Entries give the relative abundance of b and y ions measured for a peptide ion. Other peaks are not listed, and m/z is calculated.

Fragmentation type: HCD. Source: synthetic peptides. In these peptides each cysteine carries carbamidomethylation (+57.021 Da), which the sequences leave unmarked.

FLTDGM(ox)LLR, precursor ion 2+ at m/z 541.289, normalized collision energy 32
	175.1190|140 <y1>
	261.1598|440 <b2>
	288.2030|50 <y2>
	362.2074|50 <b3>
	401.2871|60 <y3>
	411.2129|50 <y7++>
	467.7549|20 <y8++>
	548.3225|30 <y4>
	605.3439|300 <y5>
	720.3709|280 <y6>
	821.4186|999 <y7>
	934.5026|80 <y8>

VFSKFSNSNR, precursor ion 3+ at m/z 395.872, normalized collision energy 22
	247.1441|70 <b2>
	376.1939|30 <y3>
	426.7198|100 <y7++>
	470.2358|919 <y8++>
	490.2368|40 <y4>
	543.7700|999 <y9++>
	577.2689|90 <y5>
	724.3373|190 <y6>
	852.4323|10 <y7>

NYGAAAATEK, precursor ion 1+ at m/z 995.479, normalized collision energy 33
	147.1128|210 <y1>
	276.1554|280 <y2>
	278.1135|669 <b2>
	335.1350|699 <b3>
	377.2031|799 <y3>
	406.1721|619 <b4>
	448.2402|999 <y4>
	477.2092|460 <b5>
	519.2773|919 <y5>
	548.2463|440 <b6>
	590.3144|599 <y6>
	619.2834|220 <b7>
	661.3515|220 <y7>
	718.3730|559 <y8>
	720.3311|90 <b8>
	849.3737|40 <b9>
	881.4363|190 <y9>

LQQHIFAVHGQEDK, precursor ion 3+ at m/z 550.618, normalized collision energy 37
	147.1128|450 <y1>
	242.1499|450 <b2>
	262.1397|460 <y2>
	357.1643|480 <y6++>
	370.2085|130 <b3>
	391.1823|140 <y3>
	406.6985|60 <y7++>
	442.2170|60 <y8++>
	507.2674|380 <b4>
	515.7513|150 <y9++>
	519.2409|110 <y4>
	572.2933|60 <y10++>
	576.2624|999 <y5>
	620.3515|150 <b5>
	640.8228|130 <y11++>
	713.3213|799 <y6>
	767.4199|110 <b6>
	812.3897|230 <y7>
	838.4570|170 <b7>
	883.4268|280 <y8>
	937.5254|100 <b8>
	1030.4952|519 <y9>
	1143.5793|250 <y10>